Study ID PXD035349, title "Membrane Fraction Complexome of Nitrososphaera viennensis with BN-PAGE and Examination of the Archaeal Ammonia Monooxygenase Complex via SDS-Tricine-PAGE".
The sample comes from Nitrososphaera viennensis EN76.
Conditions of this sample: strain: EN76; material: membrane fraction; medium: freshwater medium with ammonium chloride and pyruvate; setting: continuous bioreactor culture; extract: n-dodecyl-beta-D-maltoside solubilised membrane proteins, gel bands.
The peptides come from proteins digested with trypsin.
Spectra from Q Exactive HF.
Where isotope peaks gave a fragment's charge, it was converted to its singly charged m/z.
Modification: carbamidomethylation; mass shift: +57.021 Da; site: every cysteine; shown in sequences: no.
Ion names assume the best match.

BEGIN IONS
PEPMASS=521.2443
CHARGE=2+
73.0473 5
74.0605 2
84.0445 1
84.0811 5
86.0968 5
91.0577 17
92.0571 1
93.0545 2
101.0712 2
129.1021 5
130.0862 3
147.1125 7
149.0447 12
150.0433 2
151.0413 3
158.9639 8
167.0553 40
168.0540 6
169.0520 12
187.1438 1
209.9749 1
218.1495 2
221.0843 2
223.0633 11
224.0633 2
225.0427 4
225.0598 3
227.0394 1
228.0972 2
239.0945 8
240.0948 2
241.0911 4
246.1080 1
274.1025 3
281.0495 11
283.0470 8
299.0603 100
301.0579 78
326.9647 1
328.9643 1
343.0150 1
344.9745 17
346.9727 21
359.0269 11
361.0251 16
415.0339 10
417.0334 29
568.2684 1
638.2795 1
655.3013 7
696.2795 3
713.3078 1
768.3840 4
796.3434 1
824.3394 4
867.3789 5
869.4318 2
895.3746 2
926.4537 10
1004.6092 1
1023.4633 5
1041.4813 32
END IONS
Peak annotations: 74.06 is Imm-T | 84.04 is Imm-Q-NH3 | 84.08 is Imm-K-NH3 | 86.10 is Imm-L/I | 101.07 is Imm-Q | 129.10 is y1-H2O | 130.09 is y1-NH3 | 147.11 is y1 | 218.15 is y2 | 246.11 is a3 | 274.10 is b3 | 568.27 is y5 | 638.28 is y6-NH3 | 655.30 is y6 | 696.28 is b7 | 768.38 is y7 | 796.34 is a8 | 824.34 is b8 | 867.38 is a9 | 869.43 is y8 | 895.37 is b9 | 926.45 is y9 | 1041.48 is precursor
Best match: DGTLSAEQAK with a sodium ion in place of a proton (+21.982 Da); the site is not settled (toss-up)